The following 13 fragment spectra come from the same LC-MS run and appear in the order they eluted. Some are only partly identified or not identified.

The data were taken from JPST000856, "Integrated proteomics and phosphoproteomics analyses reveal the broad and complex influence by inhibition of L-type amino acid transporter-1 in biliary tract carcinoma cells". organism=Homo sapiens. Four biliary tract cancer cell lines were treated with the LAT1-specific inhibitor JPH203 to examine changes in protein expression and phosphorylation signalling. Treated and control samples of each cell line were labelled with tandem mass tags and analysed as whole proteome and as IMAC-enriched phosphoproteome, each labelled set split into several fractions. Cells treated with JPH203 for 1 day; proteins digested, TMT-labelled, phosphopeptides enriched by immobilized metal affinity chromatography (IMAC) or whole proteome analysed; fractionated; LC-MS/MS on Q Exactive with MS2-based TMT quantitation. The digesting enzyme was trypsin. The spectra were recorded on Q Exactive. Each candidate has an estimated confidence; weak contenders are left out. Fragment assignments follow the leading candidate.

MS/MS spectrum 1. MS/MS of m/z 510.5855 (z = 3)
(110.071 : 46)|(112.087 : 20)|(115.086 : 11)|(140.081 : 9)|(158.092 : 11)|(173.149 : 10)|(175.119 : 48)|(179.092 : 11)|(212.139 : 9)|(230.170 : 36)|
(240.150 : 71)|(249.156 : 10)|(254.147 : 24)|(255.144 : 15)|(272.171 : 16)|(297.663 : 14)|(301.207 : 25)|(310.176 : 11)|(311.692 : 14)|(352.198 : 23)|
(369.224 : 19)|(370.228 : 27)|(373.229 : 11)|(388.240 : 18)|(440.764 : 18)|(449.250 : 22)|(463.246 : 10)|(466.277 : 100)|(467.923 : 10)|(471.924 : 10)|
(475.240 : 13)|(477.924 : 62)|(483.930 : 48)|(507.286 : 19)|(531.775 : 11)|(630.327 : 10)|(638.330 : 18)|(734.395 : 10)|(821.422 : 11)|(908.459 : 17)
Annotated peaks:
m/z 175.119: y1
m/z 272.171: y2
m/z 369.224: y3
m/z 466.277: y4
m/z 311.692: y5²⁺
m/z 463.246: y8²⁺
m/z 531.775: y9²⁺
m/z 301.207: b1
m/z 158.092: y1-NH3
m/z 255.144: y2-NH3
m/z 352.198: y3-NH3
m/z 449.250: y4-NH3
m/z 734.395: y6-NH3
m/z 821.422: y7-NH3
m/z 908.459: y8-NH3
m/z 370.228: b2-H3PO4
m/z 507.286: b3-H3PO4
m/z 254.147: b3-H3PO4²⁺
m/z 297.663: b4-H3PO4²⁺
m/z 477.924: prec-H3PO4³⁺
m/z 110.071: H immonium
m/z 112.087: R-NH3 immonium
m/z 230.170: cleaved tag
Interpretation: (tmt)-AS(ph)HSSERPPPR
Confidence: confident
Order not shown by the fragments: S4-E6

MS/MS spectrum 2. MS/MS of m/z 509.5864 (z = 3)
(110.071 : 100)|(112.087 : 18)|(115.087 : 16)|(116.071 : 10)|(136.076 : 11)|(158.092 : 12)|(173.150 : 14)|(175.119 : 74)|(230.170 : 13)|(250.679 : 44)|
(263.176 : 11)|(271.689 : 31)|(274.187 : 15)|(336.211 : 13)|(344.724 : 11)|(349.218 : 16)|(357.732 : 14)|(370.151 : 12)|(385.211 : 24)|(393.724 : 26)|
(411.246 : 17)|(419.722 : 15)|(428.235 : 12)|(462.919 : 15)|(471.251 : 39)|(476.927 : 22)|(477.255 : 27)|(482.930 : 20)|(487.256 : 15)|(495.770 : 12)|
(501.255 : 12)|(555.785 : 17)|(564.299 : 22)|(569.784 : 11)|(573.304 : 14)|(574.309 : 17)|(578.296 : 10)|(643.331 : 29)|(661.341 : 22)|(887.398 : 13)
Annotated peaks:
m/z 175.119: y1
m/z 274.187: y2
m/z 411.246: y3
m/z 574.309: y4
m/z 271.689: b2²⁺
m/z 336.211: b3²⁺
m/z 393.724: b4²⁺
m/z 158.092: y1-NH3
m/z 643.331: y5-H3PO4
m/z 887.398: y7-H3PO4
m/z 263.176: b2-NH3²⁺
m/z 385.211: b4-NH3²⁺
m/z 428.235: b5-H3PO4²⁺
m/z 578.296: b7-H3PO4²⁺
m/z 476.927: prec-H3PO4³⁺
m/z 110.071: H immonium
m/z 112.087: R-NH3 immonium
m/z 136.076: Y immonium
m/z 230.170: cleaved tag
Interpretation: (tmt)-RREDS(ph)YHVR
Confidence: confident
Order not shown by the fragments: R1-R2

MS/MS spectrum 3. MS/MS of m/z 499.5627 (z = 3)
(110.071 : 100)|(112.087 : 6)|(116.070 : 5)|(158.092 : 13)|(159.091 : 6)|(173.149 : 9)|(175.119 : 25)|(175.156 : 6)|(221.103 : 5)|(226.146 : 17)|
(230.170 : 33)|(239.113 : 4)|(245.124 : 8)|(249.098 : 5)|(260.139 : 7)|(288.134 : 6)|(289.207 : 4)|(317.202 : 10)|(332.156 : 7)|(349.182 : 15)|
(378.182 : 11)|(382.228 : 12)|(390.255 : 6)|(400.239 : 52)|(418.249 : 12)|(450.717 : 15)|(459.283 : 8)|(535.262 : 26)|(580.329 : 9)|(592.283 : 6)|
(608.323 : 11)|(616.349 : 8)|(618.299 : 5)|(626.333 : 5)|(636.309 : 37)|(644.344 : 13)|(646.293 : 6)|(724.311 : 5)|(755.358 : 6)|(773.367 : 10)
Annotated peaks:
m/z 175.119: y1
m/z 349.182: y3
m/z 535.262: y4
m/z 636.309: y5
m/z 773.367: y6
m/z 317.202: b1
m/z 724.311: b4
m/z 158.092: y1-NH3
m/z 245.124: y2-NH3
m/z 332.156: y3-NH3
m/z 618.299: y5-H2O
m/z 755.358: y6-H2O
m/z 378.182: y6-H2O²⁺
m/z 400.239: b2-H3PO4
m/z 626.333: b4-H3PO4
m/z 289.207: a1
m/z 221.103: internal HT-H2O
m/z 239.113: internal HT
m/z 260.139: internal TW-CO
m/z 288.134: internal TW
m/z 110.071: H immonium
m/z 112.087: R-NH3 immonium
m/z 159.091: W immonium
m/z 230.170: cleaved tag
Interpretation: (tmt)-ST(ph)PEHTWSSR
Confidence: likely
Other contenders: (tmt)-STPEHT(ph)WSSR (unlikely)

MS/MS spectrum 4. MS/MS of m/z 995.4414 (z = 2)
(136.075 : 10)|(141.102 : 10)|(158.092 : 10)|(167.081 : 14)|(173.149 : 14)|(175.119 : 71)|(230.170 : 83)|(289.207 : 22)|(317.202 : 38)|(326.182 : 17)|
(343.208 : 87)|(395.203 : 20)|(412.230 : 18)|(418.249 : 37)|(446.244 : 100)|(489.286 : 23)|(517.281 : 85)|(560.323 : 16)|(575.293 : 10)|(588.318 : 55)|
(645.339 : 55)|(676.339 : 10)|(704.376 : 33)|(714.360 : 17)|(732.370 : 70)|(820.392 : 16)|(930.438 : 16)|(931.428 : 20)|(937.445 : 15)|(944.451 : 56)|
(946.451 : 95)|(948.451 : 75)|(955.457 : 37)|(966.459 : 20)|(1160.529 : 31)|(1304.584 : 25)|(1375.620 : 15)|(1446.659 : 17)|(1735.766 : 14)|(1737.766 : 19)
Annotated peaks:
m/z 175.119: y1
m/z 343.208: y3
m/z 317.202: b1
m/z 446.244: b2
m/z 517.281: b3
m/z 588.318: b4
m/z 645.339: b5
m/z 732.370: b6
m/z 944.451: b8
m/z 158.092: y1-NH3
m/z 326.182: y3-NH3
m/z 412.230: y4-H3PO4
m/z 575.293: y5-H3PO4
m/z 676.339: y6-H3PO4
m/z 820.392: y8-H3PO4
m/z 948.451: y9-H3PO4
m/z 1160.529: y11-H3PO4
m/z 1304.584: y13-H3PO4
m/z 1375.620: y14-H3PO4
m/z 1446.659: y15-H3PO4
m/z 714.360: b6-H2O
m/z 289.207: a1
m/z 418.249: a2
m/z 489.286: a3
m/z 560.323: a4
m/z 704.376: a6
m/z 946.451: prec-H3PO4²⁺
m/z 136.075: Y immonium
m/z 230.170: cleaved tag
Interpretation: (tmt)-SEAAGSPDQGSTYS(ph)PAR
Confidence: confident
Order not shown by the fragments: P7-D8, Q9-S14, P15-A16

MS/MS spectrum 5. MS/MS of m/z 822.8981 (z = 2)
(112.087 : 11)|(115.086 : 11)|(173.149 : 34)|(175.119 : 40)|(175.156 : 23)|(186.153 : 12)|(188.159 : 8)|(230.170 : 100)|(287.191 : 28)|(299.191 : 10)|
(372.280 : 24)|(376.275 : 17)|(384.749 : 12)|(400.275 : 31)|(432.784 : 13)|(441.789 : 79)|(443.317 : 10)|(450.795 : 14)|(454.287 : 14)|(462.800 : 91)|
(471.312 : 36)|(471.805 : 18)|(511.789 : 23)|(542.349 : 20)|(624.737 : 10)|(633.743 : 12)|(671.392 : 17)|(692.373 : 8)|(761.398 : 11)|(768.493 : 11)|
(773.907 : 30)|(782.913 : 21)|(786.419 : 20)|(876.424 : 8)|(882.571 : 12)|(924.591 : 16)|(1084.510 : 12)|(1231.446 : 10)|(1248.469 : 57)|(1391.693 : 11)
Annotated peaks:
m/z 376.275: y1
m/z 692.373: y5
m/z 287.191: b1
m/z 400.275: b2
m/z 471.312: b3
m/z 542.349: b4
m/z 671.392: b5
m/z 786.419: b6
m/z 761.398: y6-H3PO4
m/z 876.424: y7-H3PO4
m/z 1084.510: b10-H3PO4
m/z 372.280: a2
m/z 443.317: a3
m/z 773.907: prec-H3PO4²⁺
m/z 230.170: cleaved tag
Interpretation: (tmt)-GLAAEDS(ph)GGDSK(tmt)
Confidence: confident
Order not shown by the fragments: G8-S11

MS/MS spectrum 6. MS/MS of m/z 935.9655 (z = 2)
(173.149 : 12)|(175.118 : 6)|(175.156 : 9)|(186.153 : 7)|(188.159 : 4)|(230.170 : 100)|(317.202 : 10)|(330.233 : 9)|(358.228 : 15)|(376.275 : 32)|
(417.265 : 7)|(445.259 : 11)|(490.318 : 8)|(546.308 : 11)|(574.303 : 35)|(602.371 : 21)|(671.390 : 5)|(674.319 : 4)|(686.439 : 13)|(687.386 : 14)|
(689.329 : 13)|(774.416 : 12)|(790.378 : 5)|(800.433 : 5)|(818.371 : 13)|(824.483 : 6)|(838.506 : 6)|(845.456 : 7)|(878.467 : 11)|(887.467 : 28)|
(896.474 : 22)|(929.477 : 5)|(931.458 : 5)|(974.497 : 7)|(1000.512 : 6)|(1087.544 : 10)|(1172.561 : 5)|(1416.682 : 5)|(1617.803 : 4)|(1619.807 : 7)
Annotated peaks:
m/z 376.275: y1
m/z 490.318: y2
m/z 686.439: y4
m/z 317.202: b1
m/z 445.259: b2
m/z 574.303: b3
m/z 689.329: b4
m/z 818.371: b5
m/z 931.458: b6
m/z 417.265: a2
m/z 546.308: a3
m/z 790.378: a5
m/z 230.170: cleaved tag
Interpretation: (tmt)-SQEDEISS(ph)PVNK(tmt)
Confidence: probable
Other contenders: (tmt)-SQEDEIS(ph)SPVNK(tmt) (unlikely)
Order not shown by the fragments: S7-S8, P9-V10

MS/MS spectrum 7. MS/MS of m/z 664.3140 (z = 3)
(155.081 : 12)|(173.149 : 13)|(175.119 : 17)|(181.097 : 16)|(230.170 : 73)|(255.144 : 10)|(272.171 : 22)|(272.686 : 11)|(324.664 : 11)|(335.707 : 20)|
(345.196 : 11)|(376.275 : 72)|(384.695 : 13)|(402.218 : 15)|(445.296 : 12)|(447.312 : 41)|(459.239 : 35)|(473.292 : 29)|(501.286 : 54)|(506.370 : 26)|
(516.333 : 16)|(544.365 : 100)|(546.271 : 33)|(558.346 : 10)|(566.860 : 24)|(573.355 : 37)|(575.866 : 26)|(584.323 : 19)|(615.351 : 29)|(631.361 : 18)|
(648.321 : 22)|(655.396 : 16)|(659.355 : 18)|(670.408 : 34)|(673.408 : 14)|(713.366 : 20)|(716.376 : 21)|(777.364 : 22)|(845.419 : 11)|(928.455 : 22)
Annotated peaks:
m/z 376.275: y1
m/z 447.312: y2
m/z 544.365: y3
m/z 272.686: y3²⁺
m/z 673.408: y4
m/z 345.196: b1
m/z 402.218: b2
m/z 501.286: b3
m/z 648.321: b4
m/z 777.364: b5
m/z 655.396: y4-H2O
m/z 584.323: b4-CH4SO
m/z 713.366: b5-CH4SO
m/z 473.292: a3
m/z 230.170: cleaved tag
Interpretation: (tmt)-DGVM(ox)EM(ox)NS(ph)IEPAK(tmt)
Confidence: confident
Order not shown by the fragments: M6-I9

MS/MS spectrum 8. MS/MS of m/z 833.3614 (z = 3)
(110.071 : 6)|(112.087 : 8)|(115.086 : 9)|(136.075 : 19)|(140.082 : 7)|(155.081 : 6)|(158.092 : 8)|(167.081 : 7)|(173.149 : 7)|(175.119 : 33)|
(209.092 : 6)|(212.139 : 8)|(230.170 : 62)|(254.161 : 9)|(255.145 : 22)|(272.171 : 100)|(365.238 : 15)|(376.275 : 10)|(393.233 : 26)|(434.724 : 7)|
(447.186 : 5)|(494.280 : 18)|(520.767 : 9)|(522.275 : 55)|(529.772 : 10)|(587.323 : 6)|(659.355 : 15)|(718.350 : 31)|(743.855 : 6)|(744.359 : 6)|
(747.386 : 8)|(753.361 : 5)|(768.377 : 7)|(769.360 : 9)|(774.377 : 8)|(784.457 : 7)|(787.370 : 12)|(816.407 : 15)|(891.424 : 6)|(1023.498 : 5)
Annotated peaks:
m/z 175.119: y1
m/z 272.171: y2
m/z 718.350: y6
m/z 393.233: b1
m/z 522.275: b2
m/z 747.386: b4
m/z 158.092: y1-NH3
m/z 254.161: y2-H2O
m/z 255.145: y2-NH3
m/z 787.370: y7-H3PO4
m/z 520.767: y9-H3PO4²⁺
m/z 743.855: y13-H3PO4²⁺
m/z 816.407: b5-H3PO4
m/z 365.238: a1
m/z 494.280: a2
m/z 155.081: internal PG
m/z 447.186: internal PGYE
m/z 112.087: R-NH3 immonium
m/z 136.075: Y immonium
m/z 230.170: cleaved tag
m/z 744.359: y13-H3PO4²⁺ 13C
Interpretation: (tmt)-YEPQS(ph)PGYEPRS(ph)PGYEPR
Confidence: confident
Order not shown by the fragments: P3-Q4, S5-S12, P13-E16

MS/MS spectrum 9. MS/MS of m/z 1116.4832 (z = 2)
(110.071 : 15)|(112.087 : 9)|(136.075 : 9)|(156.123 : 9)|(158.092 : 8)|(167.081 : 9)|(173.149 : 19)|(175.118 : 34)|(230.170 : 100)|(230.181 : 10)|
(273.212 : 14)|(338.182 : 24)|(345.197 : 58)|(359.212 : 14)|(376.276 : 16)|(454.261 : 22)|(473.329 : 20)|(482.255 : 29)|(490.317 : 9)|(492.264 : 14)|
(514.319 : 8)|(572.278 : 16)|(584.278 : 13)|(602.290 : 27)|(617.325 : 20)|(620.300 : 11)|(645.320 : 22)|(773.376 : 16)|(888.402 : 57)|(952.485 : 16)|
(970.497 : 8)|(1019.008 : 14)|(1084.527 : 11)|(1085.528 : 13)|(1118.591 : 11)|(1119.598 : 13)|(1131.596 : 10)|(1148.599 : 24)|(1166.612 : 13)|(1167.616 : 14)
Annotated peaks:
m/z 175.118: y1
m/z 345.197: b1
m/z 482.255: b2
m/z 645.320: b3
m/z 773.376: b4
m/z 888.402: b5
m/z 1084.527: b7
m/z 158.092: y1-NH3
m/z 602.290: y6-H3PO4
m/z 454.261: a2
m/z 617.325: a3
m/z 110.071: H immonium
m/z 112.087: R-NH3 immonium
m/z 136.075: Y immonium
m/z 230.170: cleaved tag
m/z 1085.528: b7 13C
Interpretation: (tmt)-DHYQDPVPGIT(ph)PSSSS(ph)R
Confidence: unlikely
Other contenders: (tmt)-DHYQDPVPGIT(ph)PSS(ph)SSR (unlikely); (tmt)-DHYQDPVPGIT(ph)PS(ph)SSSR (unlikely); (tmt)-DHYQDPVPGIT(ph)PSSS(ph)SR (unlikely)

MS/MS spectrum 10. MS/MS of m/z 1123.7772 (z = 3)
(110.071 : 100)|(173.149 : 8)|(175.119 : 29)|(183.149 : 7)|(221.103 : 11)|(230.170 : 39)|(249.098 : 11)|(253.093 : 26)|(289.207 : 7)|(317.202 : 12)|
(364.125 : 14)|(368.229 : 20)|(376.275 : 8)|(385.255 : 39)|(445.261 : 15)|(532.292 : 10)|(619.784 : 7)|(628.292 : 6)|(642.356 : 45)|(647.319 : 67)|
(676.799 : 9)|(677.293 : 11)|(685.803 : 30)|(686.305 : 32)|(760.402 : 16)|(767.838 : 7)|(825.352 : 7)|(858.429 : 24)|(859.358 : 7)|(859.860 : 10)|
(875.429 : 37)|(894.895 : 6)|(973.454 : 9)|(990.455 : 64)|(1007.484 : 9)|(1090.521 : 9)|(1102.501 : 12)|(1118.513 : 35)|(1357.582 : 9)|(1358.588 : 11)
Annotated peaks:
m/z 175.119: y1
m/z 385.255: y3
m/z 642.356: y5
m/z 858.429: y7
m/z 973.454: y8
m/z 1102.501: y9
m/z 317.202: b1
m/z 445.261: b2
m/z 532.292: b3
m/z 647.319: b4
m/z 760.402: b5
m/z 875.429: b6
m/z 990.455: b7
m/z 1118.513: b8
m/z 628.292: b9²⁺
m/z 685.803: b10²⁺
m/z 368.229: y3-NH3
m/z 1357.582: y12-H3PO4
m/z 676.799: b10-H2O²⁺
m/z 677.293: b10-NH3²⁺
m/z 859.358: b13-H3PO4²⁺
m/z 289.207: a1
m/z 1090.521: a8
m/z 253.093: internal HD
m/z 110.071: H immonium
m/z 230.170: cleaved tag
m/z 686.305: b10²⁺ 13C
m/z 859.860: b13-H3PO4²⁺ 13C
m/z 1358.588: y12-H3PO4 13C
Interpretation: (tmt)-SQSDLDDQHDYDS(ph)VAS(ph)DEDTDQEPLR
Confidence: likely
Other contenders: (tmt)-SQSDLDDQHDY(ph)DSVAS(ph)DEDTDQEPLR (unlikely)

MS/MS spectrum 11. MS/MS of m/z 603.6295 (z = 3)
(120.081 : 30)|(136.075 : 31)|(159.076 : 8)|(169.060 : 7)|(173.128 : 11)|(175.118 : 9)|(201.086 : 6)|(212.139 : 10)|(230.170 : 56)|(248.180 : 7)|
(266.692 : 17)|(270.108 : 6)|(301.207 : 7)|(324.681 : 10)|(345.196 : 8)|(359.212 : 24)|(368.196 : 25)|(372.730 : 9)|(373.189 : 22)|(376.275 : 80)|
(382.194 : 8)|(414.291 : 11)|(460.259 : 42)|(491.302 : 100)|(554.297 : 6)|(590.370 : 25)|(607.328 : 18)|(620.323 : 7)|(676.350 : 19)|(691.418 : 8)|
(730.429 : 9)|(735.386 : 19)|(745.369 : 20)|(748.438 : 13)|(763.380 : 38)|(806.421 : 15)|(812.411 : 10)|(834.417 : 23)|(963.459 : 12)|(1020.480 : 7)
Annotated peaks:
m/z 376.275: y1
m/z 491.302: y2
m/z 590.370: y3
m/z 691.418: y4
m/z 748.438: y5
m/z 359.212: b1
m/z 460.259: b2
m/z 607.328: b3
m/z 730.429: y5-H2O
m/z 676.350: b4-H3PO4
m/z 763.380: b5-H3PO4
m/z 834.417: b6-H3PO4
m/z 963.459: b7-H3PO4
m/z 1020.480: b8-H3PO4
m/z 159.076: internal SA
m/z 201.086: internal AE
m/z 120.081: F immonium
m/z 230.170: cleaved tag
Interpretation: (tmt)-ETFS(ph)SAEGTVDK(tmt)
Confidence: possible
Other contenders: (tmt)-ETFSS(ph)AEGTVDK(tmt) (possible)

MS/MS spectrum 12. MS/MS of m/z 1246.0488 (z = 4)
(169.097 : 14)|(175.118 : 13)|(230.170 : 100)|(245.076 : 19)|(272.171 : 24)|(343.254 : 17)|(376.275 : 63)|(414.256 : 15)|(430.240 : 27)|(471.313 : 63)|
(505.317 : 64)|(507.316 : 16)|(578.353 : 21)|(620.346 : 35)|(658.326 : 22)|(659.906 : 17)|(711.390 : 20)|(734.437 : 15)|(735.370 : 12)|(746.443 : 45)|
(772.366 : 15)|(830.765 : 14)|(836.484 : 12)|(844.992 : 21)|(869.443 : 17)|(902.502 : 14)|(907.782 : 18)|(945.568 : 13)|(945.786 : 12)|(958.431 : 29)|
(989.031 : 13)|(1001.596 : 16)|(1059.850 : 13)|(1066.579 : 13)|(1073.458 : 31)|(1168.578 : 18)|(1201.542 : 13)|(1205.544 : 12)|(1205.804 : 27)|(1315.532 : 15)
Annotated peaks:
m/z 376.275: y1
m/z 505.317: y2
m/z 620.346: y3
m/z 735.370: y4
m/z 659.906: y7²⁺
m/z 844.992: y10²⁺
m/z 902.502: y11²⁺
m/z 1066.579: y14²⁺
m/z 711.390: y14³⁺
m/z 830.765: y17³⁺
m/z 945.786: y20³⁺
m/z 836.484: y10-NH3²⁺
m/z 230.170: cleaved tag
Interpretation: (tmt)-M(ox)ES(ph)EGGADDSAEEGDLLDDDDNEDRGDDQLELIK(tmt)DDEK(tmt)
Confidence: likely
Other contenders: (tmt)-M(ox)ESEGGADDS(ph)AEEGDLLDDDDNEDRGDDQLELIK(tmt)DDEK(tmt) (unlikely)

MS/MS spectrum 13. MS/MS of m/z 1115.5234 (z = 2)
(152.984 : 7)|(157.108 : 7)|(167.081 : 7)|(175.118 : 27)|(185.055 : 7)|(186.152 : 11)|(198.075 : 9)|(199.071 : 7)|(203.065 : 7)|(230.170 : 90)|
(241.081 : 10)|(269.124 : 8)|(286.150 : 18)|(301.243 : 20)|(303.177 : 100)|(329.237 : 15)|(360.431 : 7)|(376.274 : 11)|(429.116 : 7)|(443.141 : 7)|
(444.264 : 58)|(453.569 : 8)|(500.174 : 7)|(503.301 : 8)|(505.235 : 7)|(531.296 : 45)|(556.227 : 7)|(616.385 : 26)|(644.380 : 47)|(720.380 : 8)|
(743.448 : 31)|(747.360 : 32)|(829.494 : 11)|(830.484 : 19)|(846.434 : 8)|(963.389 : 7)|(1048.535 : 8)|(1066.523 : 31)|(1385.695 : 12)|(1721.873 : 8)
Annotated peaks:
m/z 175.118: y1
m/z 303.177: y2
m/z 505.235: y4
m/z 747.360: y6
m/z 329.237: b1
m/z 444.264: b2
m/z 531.296: b3
m/z 644.380: b4
m/z 743.448: b5
m/z 830.484: b6
m/z 157.108: y1-H2O
m/z 286.150: y2-NH3
m/z 1385.695: b11-H3PO4
m/z 301.243: a1
m/z 503.301: a3
m/z 616.385: a4
m/z 1066.523: prec-H3PO4²⁺
m/z 185.055: internal DS-H2O
m/z 203.065: internal DS
m/z 230.170: cleaved tag
Interpretation: (tmt)-VDSLVSLS(ph)EEDLESDQR
Confidence: probable
Order not shown by the fragments: L7-D11, L12-E13, S14-D15